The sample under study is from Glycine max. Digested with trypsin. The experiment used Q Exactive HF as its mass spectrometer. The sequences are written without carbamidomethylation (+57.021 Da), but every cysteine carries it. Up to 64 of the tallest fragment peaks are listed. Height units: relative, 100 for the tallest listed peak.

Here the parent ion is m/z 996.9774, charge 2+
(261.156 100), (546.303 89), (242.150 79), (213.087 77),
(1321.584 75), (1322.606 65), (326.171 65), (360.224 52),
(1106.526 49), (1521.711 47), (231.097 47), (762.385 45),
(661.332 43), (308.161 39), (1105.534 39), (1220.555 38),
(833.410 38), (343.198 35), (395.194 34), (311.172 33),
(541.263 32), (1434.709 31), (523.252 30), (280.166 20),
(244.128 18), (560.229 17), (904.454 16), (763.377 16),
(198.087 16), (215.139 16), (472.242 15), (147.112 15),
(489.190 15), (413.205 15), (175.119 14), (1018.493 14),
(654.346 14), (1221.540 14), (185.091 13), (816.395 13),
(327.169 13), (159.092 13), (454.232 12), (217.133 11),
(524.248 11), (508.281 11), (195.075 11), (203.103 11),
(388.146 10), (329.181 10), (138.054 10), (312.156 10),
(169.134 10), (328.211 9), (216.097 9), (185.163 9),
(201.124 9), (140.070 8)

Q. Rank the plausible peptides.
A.
#1 ETLQSLTDSNAATDWVNK (0.99)

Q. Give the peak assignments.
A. y1 at 147.112; immonium W at 159.092; QS-H2O internal at 198.087; SL internal at 201.124; a2 at 203.103; b2-H2O at 213.087; TL internal at 215.139; QS internal at 216.097; b2 at 231.097; LQ internal at 242.150; y2-NH3 at 244.128; y2 at 261.156; LQS-H2O internal at 311.172; b3-H2O at 326.171; LQS internal at 329.181; y3-NH3 at 343.198; y3 at 360.224; DSNA internal at 388.146; b4-H2O at 454.232; b4 at 472.242; b5-H2O at 541.263; y4 at 546.303; b6-H2O at 654.346; y5 at 661.332; y6 at 762.385; y7-NH3 at 816.395; y7 at 833.410; y8 at 904.454; y9 at 1018.493; y10 at 1105.534; y11 at 1220.555; y12 at 1321.584; y13 at 1434.709; y14 at 1521.711

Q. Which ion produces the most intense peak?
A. The ion y2 accounts for m/z 261.156: the last 2 residues (NK), charge 1+.